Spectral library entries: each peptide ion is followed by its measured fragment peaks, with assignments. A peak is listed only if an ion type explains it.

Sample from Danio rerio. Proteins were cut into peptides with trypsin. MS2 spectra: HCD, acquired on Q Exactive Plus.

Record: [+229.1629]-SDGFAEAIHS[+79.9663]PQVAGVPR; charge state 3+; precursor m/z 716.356
(102.055,15) imm. E|(110.071,96) imm. H|(120.080,21) imm. F|(175.118,37) y1
(230.170,32) whole tag|(255.145,15) y2-NH3|(272.170,29) y2|(432.227,39) b2
(499.297,29) y5|(515.281,53) y10-H3PO4^2|(564.269,31) y10^2|(598.364,14) y6
(613.801,37) b10-H3PO4^2|(636.314,19) b4|(683.692,81) prec-H3PO4^3|(707.354,23) b5
(823.475,100) y8|(836.395,42) b6|(892.496,36) y9-H3PO4|(907.432,85) b7
(1020.517,55) b8|(1029.554,35) y10-H3PO4
Match confidence: 99%

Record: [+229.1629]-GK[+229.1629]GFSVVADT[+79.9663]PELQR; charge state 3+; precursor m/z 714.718
(175.118,16) y1|(227.102,4) int PE|(230.169,21) whole tag|(303.176,4) y2
(416.260,9) y3|(424.771,6) b4^2|(468.287,16) b5^2|(517.822,26) b6^2
(567.356,24) b7^2|(602.874,10) b8^2|(642.355,52) y5|(660.387,26) b9^2
(682.055,100) prec-H3PO4^3|(701.905,43) b10-H3PO4^2|(725.391,8) y6-H3PO4|(814.953,6) b12-H3PO4^2
(840.416,4) y7-H3PO4|(911.455,6) y8-H3PO4
Match confidence: 99%

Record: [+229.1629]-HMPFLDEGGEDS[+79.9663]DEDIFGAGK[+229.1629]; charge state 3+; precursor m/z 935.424
(120.079,7) imm. F|(230.169,20) whole tag|(367.228,29) b1|(371.698,4) b4^2
(376.274,16) y1|(433.296,50) y2|(470.273,5) a2|(485.753,9) b6^2
(498.268,54) b2|(504.332,24) y3|(561.354,99) y4|(607.295,6) b9^2
(671.815,4) b10^2|(708.421,100) y5|(714.394,4) a4|(729.330,5) b11^2
(742.388,16) b4|(821.353,9) b13-H3PO4^2|(821.505,15) y6|(827.477,5) a5
(855.471,17) b5|(885.873,4) b14-H3PO4^2|(943.387,28) b15-H3PO4^2|(970.498,22) b6
(992.376,9) b15^2|(1099.540,15) b7|(1156.562,7) b8|(1213.583,6) b9
(1342.625,6) b10
Match confidence: 99%

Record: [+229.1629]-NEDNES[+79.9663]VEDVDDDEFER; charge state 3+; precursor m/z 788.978
(102.055,15) imm. E|(175.118,32) y1|(230.169,9) whole tag|(245.076,14) int ED
(304.160,9) y2|(344.211,11) b1|(451.227,19) y3|(473.253,12) b2
(580.270,28) y4|(588.280,37) b3|(695.296,34) y5|(702.322,39) b4
(810.322,44) y6|(831.363,19) b5|(900.385,63) b6-H3PO4|(925.348,100) y7
(999.453,24) b7-H3PO4|(1024.417,35) y8|(1139.443,50) y9|(1243.522,15) b9-H3PO4
(1250.474,16) y10-H2O|(1268.485,30) y10
Match confidence: 99%

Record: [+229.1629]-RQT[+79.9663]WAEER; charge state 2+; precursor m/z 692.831
(112.087,4) imm. R-NH3|(157.108,2) y1-H2O|(175.119,12) y1|(230.170,5) whole tag
(304.161,13) y2|(386.270,3) b1|(597.365,7) b3-H3PO4|(643.842,100) prec-H3PO4^2
(684.317,2) prec-NH3^2|(690.318,6) y5|(773.353,2) y6-H3PO4|(901.410,2) y7-H3PO4
(983.523,3) b6-H3PO4|(1112.566,3) b7-H3PO4
Match confidence: 99%